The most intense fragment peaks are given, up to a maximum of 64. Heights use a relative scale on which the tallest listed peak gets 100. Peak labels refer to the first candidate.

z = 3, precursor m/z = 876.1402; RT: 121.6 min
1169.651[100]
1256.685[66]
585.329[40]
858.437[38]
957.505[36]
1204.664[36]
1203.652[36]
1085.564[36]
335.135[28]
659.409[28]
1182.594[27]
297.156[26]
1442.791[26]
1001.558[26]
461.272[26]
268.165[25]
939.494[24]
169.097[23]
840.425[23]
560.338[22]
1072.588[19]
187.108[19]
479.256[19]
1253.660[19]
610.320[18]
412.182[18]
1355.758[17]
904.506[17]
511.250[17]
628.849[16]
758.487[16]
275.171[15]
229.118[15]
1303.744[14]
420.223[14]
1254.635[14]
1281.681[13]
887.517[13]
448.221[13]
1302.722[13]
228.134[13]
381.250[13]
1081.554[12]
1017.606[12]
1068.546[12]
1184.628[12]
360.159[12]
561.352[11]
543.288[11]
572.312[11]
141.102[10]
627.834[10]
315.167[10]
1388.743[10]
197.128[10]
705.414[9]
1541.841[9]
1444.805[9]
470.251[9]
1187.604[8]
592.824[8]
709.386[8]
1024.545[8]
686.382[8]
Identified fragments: 275.171 [y3 +GAK] | 461.272 [y4 +K(cm)] | 560.338 [y5 +V] | 659.409 [y6 +V] | 758.487 [y7 +V] | 887.517 [y8 +E] | 1001.558 [y9 +N] | 1072.588 [y10 +A] | 1169.651 [y11 +P] | 585.329 [y11++] | 1256.685 [y12 +S] | 628.849 [y12++] | 1355.758 [y13 +V] | 1442.791 [y14 +S] | 1541.841 [y15 +V] | 169.097 [b2 +AP] | 268.165 [b3 +V] | 381.250 [b4 +I] | 858.437 [b8] | 957.505 [b9 +V] | 1085.564 [b10 +Q] | 1184.628 [b11 +V] | 840.425 [b8-H2O] | 939.494 [b9-H2O] | 1068.546 [b10-NH3] | 1253.660 [b12-H2O] | 1254.635 [b12-NH3] | 141.102 [a2] | 187.108 [int(VS)] | 197.128 [int(PV)] | 228.134 [int(VQ)] | 229.118 [int(EV)] | 297.156 [int(NTV-H2O)] | 315.167 [int(NTV)] | 412.182 [int(PANE)] | 511.250 [int(PANEV)] | 572.312 [int(PVIFD)] | 610.320 [int(PANEVV)]
Best hit: APVIFDNTVQVSVSPANEVVVK(cm)GAK
Probability: 60%
Also possible: PAVIFDNTVQVSVSPANEVVVK(cm)GAK [10%]
These differ by one swap of neighbours.
Neutral mass: 2625.399 Da

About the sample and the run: Sample details: organism: Bdellovibrio bacteriovorus; material: cells; extract: whole cell extract; method: Q Exactive, HCD, 120 min gradient. The proteins were cleaved with trypsin. Fragmentation was carried out by HCD.